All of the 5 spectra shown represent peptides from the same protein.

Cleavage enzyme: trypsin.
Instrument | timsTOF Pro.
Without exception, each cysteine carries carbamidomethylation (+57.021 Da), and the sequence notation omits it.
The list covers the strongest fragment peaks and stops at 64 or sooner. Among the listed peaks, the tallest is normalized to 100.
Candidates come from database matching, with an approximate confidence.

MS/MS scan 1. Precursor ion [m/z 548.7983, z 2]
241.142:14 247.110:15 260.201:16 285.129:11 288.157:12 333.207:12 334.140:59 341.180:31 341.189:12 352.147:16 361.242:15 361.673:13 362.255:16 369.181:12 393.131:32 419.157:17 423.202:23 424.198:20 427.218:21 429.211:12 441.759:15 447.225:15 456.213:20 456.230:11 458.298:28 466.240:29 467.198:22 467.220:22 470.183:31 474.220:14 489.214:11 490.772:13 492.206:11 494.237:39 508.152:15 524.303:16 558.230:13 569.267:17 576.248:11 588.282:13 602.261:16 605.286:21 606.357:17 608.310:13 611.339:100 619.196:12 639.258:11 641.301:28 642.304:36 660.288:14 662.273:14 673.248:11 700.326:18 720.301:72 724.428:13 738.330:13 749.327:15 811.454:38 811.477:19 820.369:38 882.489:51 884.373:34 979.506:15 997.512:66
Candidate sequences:
* VDASISYTIK (0.99)
Fragment ions: 260.201 is y2; 288.157 is internal-SIS; 334.140 is internal-SYT-H2O; 352.147 is internal-SYT; 361.242 is y3; 441.759 is y8²⁺; 524.303 is y4; 611.339 is y5; 724.428 is y6; 811.454 is y7; 882.489 is y8; 979.506 is y9-H2O; 997.512 is y9

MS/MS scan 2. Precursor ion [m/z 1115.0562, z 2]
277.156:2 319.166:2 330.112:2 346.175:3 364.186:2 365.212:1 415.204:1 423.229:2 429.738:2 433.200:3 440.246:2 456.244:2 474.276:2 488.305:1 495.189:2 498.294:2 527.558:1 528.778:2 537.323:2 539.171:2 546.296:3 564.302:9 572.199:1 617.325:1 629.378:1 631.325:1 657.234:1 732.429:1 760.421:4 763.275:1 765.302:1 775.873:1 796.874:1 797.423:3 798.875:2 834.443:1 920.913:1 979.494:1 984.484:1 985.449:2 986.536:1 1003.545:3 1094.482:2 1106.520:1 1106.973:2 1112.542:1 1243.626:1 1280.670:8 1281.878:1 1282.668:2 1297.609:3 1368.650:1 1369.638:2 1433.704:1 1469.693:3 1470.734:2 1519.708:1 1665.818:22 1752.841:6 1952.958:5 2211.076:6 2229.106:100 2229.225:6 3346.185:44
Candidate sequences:
* YLSISPVTAANEGEYTCLIK (0.99)
Fragment ions: 277.156 is b2; 346.175 is b3-H2O; 364.186 is b3; 546.296 is b5-H2O; 564.302 is b5; 617.325 is y5-NH3; 732.429 is a7; 760.421 is b7; 775.873 is y14-H2O²⁺; 797.423 is y6; 1003.545 is b10; 1112.542 is y9; 1297.609 is y11; 1368.650 is y12; 1469.693 is y13; 1665.818 is y15; 1752.841 is y16; 1952.958 is y18; 2229.106 is parent

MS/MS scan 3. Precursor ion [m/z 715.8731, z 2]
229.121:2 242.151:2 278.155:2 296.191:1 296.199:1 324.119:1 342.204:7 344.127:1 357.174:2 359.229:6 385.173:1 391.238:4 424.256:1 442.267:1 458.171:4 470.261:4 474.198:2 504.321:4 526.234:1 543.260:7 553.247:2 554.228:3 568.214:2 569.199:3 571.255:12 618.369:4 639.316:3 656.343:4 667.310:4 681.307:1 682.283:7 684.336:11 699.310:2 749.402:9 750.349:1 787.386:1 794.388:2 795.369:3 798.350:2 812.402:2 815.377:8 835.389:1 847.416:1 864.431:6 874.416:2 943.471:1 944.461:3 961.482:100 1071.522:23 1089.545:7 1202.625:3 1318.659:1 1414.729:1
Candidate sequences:
* LDIQPDMNLLMK (0.99)
Fragment ions: 229.121 is b2; 242.151 is internal-IQ; 278.155 is y2; 342.204 is b3; 344.127 is internal-PDM; 357.174 is internal-DIQ; 391.238 is y3; 442.267 is a4; 458.171 is internal-PDMN; 470.261 is b4; 474.198 is internal-DMNL; 504.321 is y4; 571.255 is internal-PDMNL; 618.369 is y5; 684.336 is internal-PDMNLL; 749.402 is y6; 795.369 is b7-H2O; 847.416 is y7-NH3; 864.431 is y7; 943.471 is y8-H2O; 944.461 is y8-NH3; 961.482 is y8; 1071.522 is y9-H2O; 1089.545 is y9; 1202.625 is y10

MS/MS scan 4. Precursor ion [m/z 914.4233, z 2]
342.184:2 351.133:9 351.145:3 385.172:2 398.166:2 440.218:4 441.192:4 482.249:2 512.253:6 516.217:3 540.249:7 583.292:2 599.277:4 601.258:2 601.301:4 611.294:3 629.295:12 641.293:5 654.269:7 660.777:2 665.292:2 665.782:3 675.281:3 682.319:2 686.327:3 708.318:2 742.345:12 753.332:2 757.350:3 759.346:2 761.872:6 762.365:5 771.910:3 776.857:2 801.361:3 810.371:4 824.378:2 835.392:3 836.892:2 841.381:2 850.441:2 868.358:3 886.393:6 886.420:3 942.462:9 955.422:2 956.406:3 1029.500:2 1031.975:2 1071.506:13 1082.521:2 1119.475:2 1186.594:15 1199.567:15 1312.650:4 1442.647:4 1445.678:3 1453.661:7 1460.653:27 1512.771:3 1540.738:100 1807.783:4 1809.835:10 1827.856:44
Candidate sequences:
* TGEPMLQESITEFSMK (0.99)
Fragment ions: 342.184 is internal-PML; 385.172 is b4; 512.253 is y4; 516.217 is b5; 601.301 is a6; 611.294 is b6-H2O; 629.295 is b6; 641.293 is y5; 742.345 is y6; 757.350 is b7; 761.872 is y13-H2O²⁺; 762.365 is y13-NH3²⁺; 835.392 is y14²⁺; 886.393 is b8; 942.462 is y8; 955.422 is b9-H2O; 956.406 is b9-NH3; 1071.506 is y9; 1199.567 is y10; 1312.650 is y11; 1445.678 is b13-H2O; 1540.738 is y13; 1827.856 is parent

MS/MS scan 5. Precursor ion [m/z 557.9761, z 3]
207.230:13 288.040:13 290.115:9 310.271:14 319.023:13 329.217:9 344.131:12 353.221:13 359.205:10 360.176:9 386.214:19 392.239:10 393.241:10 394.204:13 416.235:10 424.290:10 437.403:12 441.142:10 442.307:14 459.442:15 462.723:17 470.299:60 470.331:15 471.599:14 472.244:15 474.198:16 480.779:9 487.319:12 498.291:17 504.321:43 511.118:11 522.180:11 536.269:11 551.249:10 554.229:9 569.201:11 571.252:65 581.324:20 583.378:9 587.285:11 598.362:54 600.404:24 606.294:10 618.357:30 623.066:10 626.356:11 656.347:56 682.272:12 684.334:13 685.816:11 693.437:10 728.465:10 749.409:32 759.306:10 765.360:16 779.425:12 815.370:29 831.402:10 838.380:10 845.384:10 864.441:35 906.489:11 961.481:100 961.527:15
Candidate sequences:
* IKLDIQPDMNLLMK (0.99)
Fragment ions: 470.299 is b4; 472.244 is y8-H2O²⁺; 474.198 is internal-DMNL; 504.321 is y4; 536.269 is y9-H2O²⁺; 571.252 is internal-PDMNL; 583.378 is b5; 618.357 is y5; 684.334 is internal-PDMNLL; 693.437 is b6-H2O; 749.409 is y6; 864.441 is y7; 906.489 is b8-NH3; 961.481 is y8

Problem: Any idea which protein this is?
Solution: Serpin peptidase inhibitor, clade G (C1 inhibitor), member 1 (serping1, A0A8C9Z060, Sander lucioperca).

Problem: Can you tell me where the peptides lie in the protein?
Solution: YLSISPVTAANEGEYTCLIK (74-93), VDASISYTIK (107-116), TGEPMLQESITEFSMK (221-236), IKLDIQPDMNLLMK (488-501), LDIQPDMNLLMK (490-501).

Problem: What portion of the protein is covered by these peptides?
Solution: Coverage by residue: 60 of 585 (10%).